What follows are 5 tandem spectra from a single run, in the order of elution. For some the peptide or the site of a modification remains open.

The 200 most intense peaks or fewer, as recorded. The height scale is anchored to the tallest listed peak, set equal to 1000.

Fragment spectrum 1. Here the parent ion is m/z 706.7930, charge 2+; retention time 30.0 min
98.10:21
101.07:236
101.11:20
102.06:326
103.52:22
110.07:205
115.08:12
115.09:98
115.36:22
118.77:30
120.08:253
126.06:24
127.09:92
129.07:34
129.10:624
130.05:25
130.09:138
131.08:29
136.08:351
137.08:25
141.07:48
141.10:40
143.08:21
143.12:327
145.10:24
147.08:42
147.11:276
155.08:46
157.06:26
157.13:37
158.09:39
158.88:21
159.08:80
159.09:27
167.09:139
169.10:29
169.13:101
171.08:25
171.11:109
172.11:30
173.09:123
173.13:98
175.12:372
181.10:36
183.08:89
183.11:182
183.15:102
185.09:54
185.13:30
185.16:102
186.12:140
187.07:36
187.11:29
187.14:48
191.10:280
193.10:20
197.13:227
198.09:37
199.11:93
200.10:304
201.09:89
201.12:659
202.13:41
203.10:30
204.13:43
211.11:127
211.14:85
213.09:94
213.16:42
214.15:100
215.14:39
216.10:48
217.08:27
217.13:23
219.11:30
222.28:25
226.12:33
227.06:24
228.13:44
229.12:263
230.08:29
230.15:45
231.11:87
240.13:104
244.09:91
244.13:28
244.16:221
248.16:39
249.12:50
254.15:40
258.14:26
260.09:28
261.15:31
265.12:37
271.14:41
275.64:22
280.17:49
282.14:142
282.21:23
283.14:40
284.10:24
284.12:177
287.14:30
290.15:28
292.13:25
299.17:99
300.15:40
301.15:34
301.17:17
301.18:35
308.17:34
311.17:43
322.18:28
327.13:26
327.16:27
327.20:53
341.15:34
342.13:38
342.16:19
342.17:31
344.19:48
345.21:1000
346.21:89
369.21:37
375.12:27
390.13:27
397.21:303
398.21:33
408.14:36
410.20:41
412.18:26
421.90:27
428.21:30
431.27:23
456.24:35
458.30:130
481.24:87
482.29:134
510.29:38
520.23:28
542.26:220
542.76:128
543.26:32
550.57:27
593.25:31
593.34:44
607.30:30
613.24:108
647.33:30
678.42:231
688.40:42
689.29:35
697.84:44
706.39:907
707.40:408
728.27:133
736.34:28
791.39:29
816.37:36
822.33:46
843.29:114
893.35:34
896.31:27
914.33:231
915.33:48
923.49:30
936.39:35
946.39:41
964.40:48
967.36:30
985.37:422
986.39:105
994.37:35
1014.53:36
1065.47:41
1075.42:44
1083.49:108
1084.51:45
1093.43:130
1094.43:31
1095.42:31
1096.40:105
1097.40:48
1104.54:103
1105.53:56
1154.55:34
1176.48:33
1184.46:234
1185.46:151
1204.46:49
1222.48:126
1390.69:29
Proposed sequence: EVAQAADDAAEETA and a sodium ion in place of a proton (+21.982 Da), position not fixed by the fragments - highly likely, 90%
Fragment assignments: 101.07 [imm Q]; 102.06 [a1]; 173.09 [y2-H2O]; 191.10 [y2]; 201.12 [a2]; 202.13 [a2 isotope]; 211.11 [b2-H2O]; 229.12 [b2]; 271.14 [int AQA]; 282.14 [b3-H2O]; 299.17 [int VAQ]; 300.15 [b3]; 342.17 [int AQAA]; 410.20 [b4-H2O]; 428.21 [b4]; 481.24 [b5-H2O]; 728.27 [y7]; 843.29 [y8]; 893.35 [b9]; 914.33 [y9]; 915.33 [y9 isotope]; 946.39 [b10-H2O]; 964.40 [b10]; 967.36 [y10-H2O]; 985.37 [y10]; 1075.42 [b11-H2O]; 1095.42 [y11-H2O]; 1096.40 [y11-NH3]; 1097.40 [y11-NH3 isotope]; 1184.46 [y12]; 1185.46 [y12 isotope]; 1204.46 [b12-H2O]; 1222.48 [b12]

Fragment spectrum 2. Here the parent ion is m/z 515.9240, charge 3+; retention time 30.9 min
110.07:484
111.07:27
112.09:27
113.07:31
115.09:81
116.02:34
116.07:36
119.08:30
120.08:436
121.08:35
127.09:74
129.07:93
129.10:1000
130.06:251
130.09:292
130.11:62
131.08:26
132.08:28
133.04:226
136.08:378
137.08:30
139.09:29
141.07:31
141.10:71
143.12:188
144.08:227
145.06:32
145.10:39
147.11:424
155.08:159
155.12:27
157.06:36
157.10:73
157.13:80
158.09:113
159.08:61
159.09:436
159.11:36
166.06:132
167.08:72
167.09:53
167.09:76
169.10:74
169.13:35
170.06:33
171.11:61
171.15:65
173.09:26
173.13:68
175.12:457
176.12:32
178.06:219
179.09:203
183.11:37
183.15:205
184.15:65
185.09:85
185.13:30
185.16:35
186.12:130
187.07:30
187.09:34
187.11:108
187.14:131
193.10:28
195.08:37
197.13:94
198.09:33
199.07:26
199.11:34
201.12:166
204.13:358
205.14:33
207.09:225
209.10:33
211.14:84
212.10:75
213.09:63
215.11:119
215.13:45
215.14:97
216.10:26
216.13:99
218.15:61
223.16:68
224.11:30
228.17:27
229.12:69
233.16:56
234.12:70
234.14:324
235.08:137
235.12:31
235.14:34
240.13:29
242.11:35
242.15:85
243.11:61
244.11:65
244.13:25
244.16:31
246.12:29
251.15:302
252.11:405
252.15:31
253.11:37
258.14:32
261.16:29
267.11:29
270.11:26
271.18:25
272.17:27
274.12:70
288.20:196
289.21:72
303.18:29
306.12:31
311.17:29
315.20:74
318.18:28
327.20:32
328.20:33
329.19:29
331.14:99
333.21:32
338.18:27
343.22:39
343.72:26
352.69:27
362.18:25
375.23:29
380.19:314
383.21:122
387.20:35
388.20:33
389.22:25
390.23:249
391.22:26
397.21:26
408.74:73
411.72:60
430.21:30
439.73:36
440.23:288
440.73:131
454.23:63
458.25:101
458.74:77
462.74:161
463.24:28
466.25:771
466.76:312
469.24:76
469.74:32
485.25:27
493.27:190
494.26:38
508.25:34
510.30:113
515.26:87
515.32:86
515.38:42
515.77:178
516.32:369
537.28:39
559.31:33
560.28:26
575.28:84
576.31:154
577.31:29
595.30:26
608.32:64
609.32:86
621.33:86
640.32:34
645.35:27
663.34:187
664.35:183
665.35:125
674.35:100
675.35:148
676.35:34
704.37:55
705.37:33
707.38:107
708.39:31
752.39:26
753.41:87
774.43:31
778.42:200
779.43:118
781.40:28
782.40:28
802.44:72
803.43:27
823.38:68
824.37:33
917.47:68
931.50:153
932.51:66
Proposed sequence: LHELQTC(+57.02)SWGVSK with an M+1 precursor - almost certain, 99%
Mods: carbamidomethylation on C7
Fragment assignments: 110.07 [imm H]; 111.07 [imm H isotope]; 129.10 [y1-H2O]; 130.09 [y1-NH3]; 130.11 [y1-H2O isotope]; 133.04 [imm C(cam)]; 147.11 [y1]; 159.09 [imm W]; 187.11 [y4-NH3(2+)]; 216.13 [y2-H2O]; 223.16 [a2]; 234.14 [y2]; 244.13 [int GVS]; 251.15 [b2]; 252.15 [b2 isotope]; 311.17 [b5(2+)]; 315.20 [y3-H2O]; 331.14 [int SWG]; 333.21 [y3]; 352.69 [b6-H2O(2+)]; 362.18 [b3-H2O]; 380.19 [b3]; 390.23 [y4]; 430.21 [int SWGV]; 508.25 [int HELQ]; 576.31 [y5]; 577.31 [y5 isotope]; 621.33 [b5]; 663.34 [y6]; 664.35 [y6 isotope]; 665.35 [y6 2nd isotope]; 704.37 [b6-H2O]; 823.38 [y7]

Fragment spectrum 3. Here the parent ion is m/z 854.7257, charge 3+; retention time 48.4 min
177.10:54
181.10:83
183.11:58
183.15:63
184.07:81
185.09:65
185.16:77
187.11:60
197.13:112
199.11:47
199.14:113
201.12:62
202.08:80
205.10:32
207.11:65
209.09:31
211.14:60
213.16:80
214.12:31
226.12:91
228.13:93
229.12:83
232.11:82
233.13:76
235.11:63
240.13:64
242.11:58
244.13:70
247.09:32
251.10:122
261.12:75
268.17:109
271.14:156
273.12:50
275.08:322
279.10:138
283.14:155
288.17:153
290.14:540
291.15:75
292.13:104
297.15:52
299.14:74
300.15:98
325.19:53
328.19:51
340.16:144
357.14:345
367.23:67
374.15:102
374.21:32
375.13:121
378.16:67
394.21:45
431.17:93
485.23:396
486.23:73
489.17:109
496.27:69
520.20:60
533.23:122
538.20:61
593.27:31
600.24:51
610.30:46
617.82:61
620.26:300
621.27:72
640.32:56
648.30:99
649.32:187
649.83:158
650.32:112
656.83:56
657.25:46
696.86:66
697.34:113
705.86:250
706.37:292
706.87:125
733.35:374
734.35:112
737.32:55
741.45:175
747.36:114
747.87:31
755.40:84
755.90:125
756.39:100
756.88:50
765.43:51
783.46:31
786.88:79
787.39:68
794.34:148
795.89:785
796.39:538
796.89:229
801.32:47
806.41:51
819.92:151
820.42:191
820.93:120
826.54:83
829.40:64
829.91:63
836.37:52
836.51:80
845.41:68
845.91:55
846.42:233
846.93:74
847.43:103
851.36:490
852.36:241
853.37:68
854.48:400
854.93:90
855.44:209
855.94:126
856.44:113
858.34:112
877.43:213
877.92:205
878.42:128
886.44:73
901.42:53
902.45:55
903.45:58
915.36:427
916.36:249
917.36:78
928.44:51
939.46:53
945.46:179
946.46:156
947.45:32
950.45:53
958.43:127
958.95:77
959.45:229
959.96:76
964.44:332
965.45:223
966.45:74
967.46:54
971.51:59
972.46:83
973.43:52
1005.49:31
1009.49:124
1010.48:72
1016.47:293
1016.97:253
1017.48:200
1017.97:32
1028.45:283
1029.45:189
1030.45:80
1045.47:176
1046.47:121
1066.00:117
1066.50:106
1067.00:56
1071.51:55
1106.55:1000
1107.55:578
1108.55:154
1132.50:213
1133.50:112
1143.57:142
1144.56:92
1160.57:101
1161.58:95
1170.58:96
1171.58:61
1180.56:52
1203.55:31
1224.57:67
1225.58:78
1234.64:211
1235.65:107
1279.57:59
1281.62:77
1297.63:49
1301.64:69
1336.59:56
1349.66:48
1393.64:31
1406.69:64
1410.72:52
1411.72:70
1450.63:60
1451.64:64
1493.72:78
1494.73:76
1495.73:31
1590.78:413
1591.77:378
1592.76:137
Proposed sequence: GVNC(+57.02)VDYYPSGDKPYILSGADDR with an M+1 precursor - almost certain, 99%
Mods: carbamidomethylation on C4
Fragment assignments: 242.11 [int PSG]; 271.14 [b3]; 273.12 [y2-NH3]; 290.14 [y2]; 291.15 [y2 isotope]; 357.14 [int PSGD]; 374.15 [int VNC(+57.02)]; 374.21 [int PYI]; 375.13 [int C(+57.02)VD]; 378.16 [int VDY]; 431.17 [b4]; 485.23 [int PSGDK]; 486.23 [int PSGDK isotope]; 489.17 [int NC(+57.02)VD]; 533.23 [y5]; 538.20 [int C(+57.02)VDY]; 617.82 [y11(2+)]; 620.26 [y6]; 621.27 [y6 isotope]; 733.35 [y7]; 734.35 [y7 isotope]; 747.36 [y14(2+)]; 786.88 [y15-H2O(2+)]; 795.89 [y15(2+)]; 796.39 [y15(2+) isotope]; 796.89 [y15(2+) 2nd isotope]; 829.40 [y8-NH3]; 846.42 [y8]; 847.43 [y8 isotope]; 877.43 [y16(2+)]; 877.92 [y16(2+) isotope]; 878.42 [y16(2+) 2nd isotope]; 958.95 [y17(2+)]; 959.45 [y17(2+) isotope]; 959.96 [y17(2+) 2nd isotope]; 1009.49 [y9]; 1016.47 [y18(2+)]; 1016.97 [y18(2+) isotope]; 1066.00 [y19(2+)]; 1066.50 [y19(2+) isotope]; 1067.00 [y19(2+) 2nd isotope]; 1106.55 [y10]; 1107.55 [y10 isotope]; 1108.55 [y10 2nd isotope]; 1234.64 [y11]; 1235.65 [y11 isotope]; 1349.66 [y12]; 1406.69 [y13]; 1493.72 [y14]; 1494.73 [y14 isotope]; 1495.73 [y14 2nd isotope]; 1590.78 [y15]; 1591.77 [y15 isotope]; 1592.76 [y15 2nd isotope]

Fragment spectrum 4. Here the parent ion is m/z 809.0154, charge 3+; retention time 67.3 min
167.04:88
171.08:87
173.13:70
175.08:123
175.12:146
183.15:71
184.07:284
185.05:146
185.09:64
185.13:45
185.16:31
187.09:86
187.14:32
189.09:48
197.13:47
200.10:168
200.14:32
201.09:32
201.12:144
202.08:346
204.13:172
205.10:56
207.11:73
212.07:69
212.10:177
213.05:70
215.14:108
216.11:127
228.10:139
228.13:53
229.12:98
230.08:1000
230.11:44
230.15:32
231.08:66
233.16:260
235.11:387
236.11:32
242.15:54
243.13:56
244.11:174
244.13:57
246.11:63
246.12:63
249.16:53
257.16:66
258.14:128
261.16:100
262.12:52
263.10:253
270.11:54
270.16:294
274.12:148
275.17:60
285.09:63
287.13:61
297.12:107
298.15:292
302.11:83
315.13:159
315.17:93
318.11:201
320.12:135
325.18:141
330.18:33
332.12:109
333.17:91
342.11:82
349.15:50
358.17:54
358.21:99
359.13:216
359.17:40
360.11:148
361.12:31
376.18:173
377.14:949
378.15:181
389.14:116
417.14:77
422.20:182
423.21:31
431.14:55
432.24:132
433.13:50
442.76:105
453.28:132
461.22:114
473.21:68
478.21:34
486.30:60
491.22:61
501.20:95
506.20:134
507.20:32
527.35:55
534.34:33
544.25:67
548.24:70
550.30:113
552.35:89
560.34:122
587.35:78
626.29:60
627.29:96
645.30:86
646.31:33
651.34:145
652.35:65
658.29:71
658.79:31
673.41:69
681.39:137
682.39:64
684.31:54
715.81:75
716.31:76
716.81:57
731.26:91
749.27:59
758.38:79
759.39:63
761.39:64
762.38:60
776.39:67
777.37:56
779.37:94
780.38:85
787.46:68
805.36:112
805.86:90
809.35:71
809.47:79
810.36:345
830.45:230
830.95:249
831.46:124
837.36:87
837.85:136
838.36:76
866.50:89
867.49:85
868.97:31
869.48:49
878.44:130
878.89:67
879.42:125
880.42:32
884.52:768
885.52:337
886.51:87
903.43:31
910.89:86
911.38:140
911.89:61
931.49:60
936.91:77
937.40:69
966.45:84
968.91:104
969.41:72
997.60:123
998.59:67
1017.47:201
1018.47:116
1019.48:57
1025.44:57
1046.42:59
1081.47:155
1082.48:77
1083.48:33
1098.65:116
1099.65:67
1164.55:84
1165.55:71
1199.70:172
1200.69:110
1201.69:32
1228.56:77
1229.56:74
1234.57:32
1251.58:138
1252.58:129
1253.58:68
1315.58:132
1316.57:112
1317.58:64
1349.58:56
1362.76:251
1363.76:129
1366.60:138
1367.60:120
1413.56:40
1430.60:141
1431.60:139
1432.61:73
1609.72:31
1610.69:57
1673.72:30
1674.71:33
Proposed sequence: NDFIDFGWDSFDE(+57.02)ETKM(+15.99)QK - less likely, 35%; alternatively NDFIDFGWDSFDEE(+57.02)TKM(+15.99)QK - less likely, 35%; alternatively something else - less likely, 30%
Fragment assignments under the best match: 202.08 [a2]; 212.07 [b2-H2O]; 213.05 [b2-NH3]; 230.08 [b2]; 231.08 [b2 isotope]; 257.16 [y2-H2O]; 258.14 [y2-NH3]; 275.17 [y2]; 320.12 [int DFG]; 349.15 [a3]; 358.21 [y3-CH4SO]; 359.13 [b3-H2O]; 360.11 [b3-NH3]; 361.12 [b3-NH3 isotope]; 376.18 [int DFI]; 377.14 [b3]; 378.15 [b3 isotope]; 389.14 [int WDS]; 422.20 [y3]; 423.21 [y3 isotope]; 431.14 [int DE(+57.02)E]; 486.30 [y4-CH4SO]; 506.20 [int DFGW]; 507.20 [int DFGW isotope]; 550.30 [y4]; 587.35 [y5-CH4SO]; 626.29 [y10-CH4SO(2+)]; 651.34 [y5]; 652.35 [y5 isotope]; 658.29 [y10(2+)]; 658.79 [y10(2+) isotope]; 715.81 [y11(2+)]; 716.31 [y11(2+) isotope]; 716.81 [y11(2+) 2nd isotope]; 762.38 [y6-H2O]; 805.36 [y13-CH4SO(2+)]; 805.86 [y13-CH4SO(2+) isotope]; 837.36 [y13(2+)]; 878.89 [y14-CH4SO(2+)]; 910.89 [y14(2+)]; 966.45 [y7]; 1017.47 [y8-CH4SO]; 1018.47 [y8-CH4SO isotope]; 1019.48 [y8-CH4SO 2nd isotope]; 1081.47 [y8]; 1082.48 [y8 isotope]; 1083.48 [y8 2nd isotope]; 1164.55 [y9-CH4SO]; 1165.55 [y9-CH4SO isotope]; 1251.58 [y10-CH4SO]; 1252.58 [y10-CH4SO isotope]; 1253.58 [y10-CH4SO 2nd isotope]; 1315.58 [y10]; 1366.60 [y11-CH4SO]; 1367.60 [y11-CH4SO isotope]; 1413.56 [y11-NH3]; 1430.60 [y11]; 1431.60 [y11 isotope]; 1432.61 [y11 2nd isotope]; 1673.72 [y13]

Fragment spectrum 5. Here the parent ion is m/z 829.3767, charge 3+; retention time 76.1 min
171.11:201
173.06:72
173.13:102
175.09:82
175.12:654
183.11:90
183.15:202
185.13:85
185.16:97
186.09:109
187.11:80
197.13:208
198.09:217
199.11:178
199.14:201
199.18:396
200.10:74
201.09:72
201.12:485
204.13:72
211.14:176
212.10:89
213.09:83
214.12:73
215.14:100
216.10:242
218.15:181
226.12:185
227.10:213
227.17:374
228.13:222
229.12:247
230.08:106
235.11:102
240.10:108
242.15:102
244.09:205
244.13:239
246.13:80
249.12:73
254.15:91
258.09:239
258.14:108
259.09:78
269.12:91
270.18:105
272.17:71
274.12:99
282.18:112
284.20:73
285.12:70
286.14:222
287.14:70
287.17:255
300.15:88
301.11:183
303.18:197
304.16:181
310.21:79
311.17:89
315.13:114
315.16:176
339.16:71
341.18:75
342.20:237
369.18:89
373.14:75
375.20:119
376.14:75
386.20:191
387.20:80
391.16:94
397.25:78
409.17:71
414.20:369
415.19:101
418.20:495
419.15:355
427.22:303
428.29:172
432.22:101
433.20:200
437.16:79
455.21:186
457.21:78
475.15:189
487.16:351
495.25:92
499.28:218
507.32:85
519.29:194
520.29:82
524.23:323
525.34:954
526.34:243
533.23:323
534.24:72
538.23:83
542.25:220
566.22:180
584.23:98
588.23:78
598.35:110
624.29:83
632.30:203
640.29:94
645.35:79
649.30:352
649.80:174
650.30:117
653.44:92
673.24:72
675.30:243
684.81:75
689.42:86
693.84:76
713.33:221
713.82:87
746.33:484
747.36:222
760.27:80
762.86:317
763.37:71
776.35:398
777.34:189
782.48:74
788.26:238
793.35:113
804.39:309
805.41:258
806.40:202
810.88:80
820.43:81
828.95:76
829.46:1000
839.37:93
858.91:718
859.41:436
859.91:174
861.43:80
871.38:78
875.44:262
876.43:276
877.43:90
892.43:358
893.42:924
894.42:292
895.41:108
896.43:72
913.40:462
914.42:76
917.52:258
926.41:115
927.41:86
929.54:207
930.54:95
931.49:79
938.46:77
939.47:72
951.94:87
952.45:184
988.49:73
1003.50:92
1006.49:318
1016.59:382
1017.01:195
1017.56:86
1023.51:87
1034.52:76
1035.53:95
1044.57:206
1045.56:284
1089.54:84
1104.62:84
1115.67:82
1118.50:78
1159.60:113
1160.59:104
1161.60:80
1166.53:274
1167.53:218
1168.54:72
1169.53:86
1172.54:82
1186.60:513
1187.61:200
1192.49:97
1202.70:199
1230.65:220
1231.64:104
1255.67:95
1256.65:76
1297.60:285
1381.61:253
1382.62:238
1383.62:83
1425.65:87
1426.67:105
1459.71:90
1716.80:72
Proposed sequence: N(+0.98)GYTFWPC(+57.02)NDWDFEKPPIAK - highly likely, 90%
Mods: deamidation on N1 and carbamidomethylation on C8
Fragment assignments: 173.06 [b2]; 201.12 [y2-NH3]; 218.15 [y2]; 409.17 [a4]; 419.15 [b4-H2O]; 428.29 [y4]; 437.16 [b4]; 525.34 [y5]; 526.34 [y5 isotope]; 566.22 [b5-H2O]; 584.23 [b5]; 653.44 [y6]; 782.48 [y7]; 858.91 [y14(2+)]; 859.41 [y14(2+) isotope]; 859.91 [y14(2+) 2nd isotope]; 929.54 [y8]; 930.54 [y8 isotope]; 951.94 [y15(2+)]; 952.45 [y15(2+) isotope]; 1044.57 [y9]; 1230.65 [y10]; 1459.71 [y12]; 1716.80 [y14]

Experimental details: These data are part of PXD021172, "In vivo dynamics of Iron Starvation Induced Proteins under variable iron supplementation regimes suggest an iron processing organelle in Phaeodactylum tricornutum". Biological source: Phaeodactylum tricornutum. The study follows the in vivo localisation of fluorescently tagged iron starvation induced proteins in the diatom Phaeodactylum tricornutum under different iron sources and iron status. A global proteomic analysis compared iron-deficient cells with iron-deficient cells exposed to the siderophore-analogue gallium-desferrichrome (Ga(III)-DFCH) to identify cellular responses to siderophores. Experimental condition: material: cells. Proteolysis: trypsin. Spectra were acquired on Q Exactive Plus.